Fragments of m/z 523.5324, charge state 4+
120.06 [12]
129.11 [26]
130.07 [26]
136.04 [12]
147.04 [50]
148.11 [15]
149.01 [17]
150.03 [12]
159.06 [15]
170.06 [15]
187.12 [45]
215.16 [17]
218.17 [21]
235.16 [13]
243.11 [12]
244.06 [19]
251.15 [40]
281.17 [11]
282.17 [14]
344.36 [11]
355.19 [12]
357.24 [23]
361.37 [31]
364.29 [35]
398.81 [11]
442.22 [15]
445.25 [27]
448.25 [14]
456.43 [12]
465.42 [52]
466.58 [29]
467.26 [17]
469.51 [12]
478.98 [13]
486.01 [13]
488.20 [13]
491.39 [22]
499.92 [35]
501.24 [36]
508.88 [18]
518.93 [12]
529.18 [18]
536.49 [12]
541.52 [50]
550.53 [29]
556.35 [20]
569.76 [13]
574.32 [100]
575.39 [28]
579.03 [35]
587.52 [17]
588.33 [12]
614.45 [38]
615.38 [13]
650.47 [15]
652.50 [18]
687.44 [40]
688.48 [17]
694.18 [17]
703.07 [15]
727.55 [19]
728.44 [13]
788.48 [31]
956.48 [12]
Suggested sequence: LHLHLLSDSTGETLENIAK
Certainty: firm, 99%
Modifications: none
Molecular formula: C91H151N25O31
Share of listed intensity explained: 49%
Cleavages seen: 12 of 18
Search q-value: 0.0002
Observed mass: 2090.100 Da
Ions assigned:
120.06 [12] = none
129.11 [26] = y1-H2O
130.07 [26] = none
136.04 [12] = none
147.04 [50] = y1
148.11 [15] = none
149.01 [17] = none
150.03 [12] = none
159.06 [15] = none
170.06 [15] = none
187.12 [45] = none
215.16 [17] = none
218.17 [21] = y2
235.16 [13] = none
243.11 [12] = none
244.06 [19] = none
251.15 [40] = b2
281.17 [11] = none
282.17 [14] = none
344.36 [11] = y6^2
355.19 [12] = none
357.24 [23] = none
361.37 [31] = none
364.29 [35] = b3
398.81 [11] = none
442.22 [15] = none
445.25 [27] = y4
448.25 [14] = none
456.43 [12] = none
465.42 [52] = b8^2
466.58 [29] = none
467.26 [17] = none
469.51 [12] = none
478.98 [13] = none
486.01 [13] = none
488.20 [13] = none
491.39 [22] = none
499.92 [35] = b9-H2O^2
501.24 [36] = b4
508.88 [18] = b9^2
518.93 [12] = none
529.18 [18] = none
536.49 [12] = none
541.52 [50] = none
550.53 [29] = none
556.35 [20] = y5-H2O
569.76 [13] = none
574.32 [100] = y5
575.39 [28] = y5 isotope
579.03 [35] = b11-H2O^2
587.52 [17] = none
588.33 [12] = none
614.45 [38] = b5 or y17^3
615.38 [13] = none
650.47 [15] = none
652.50 [18] = b12^2
687.44 [40] = y6
688.48 [17] = y6 isotope
694.18 [17] = none
703.07 [15] = b13^2
727.55 [19] = b6
728.44 [13] = none
788.48 [31] = y7
956.48 [12] = none

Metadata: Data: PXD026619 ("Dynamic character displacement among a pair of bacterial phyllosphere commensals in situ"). Species in the dataset: Rhizobium sp. Leaf68 and Sphingomonas sp. Leaf257. The sample was digested using trypsin. Fragmentation was carried out by HCD, with Orbitrap Fusion as the instrument. MS2 resolution: low (0.5 m/z tolerance).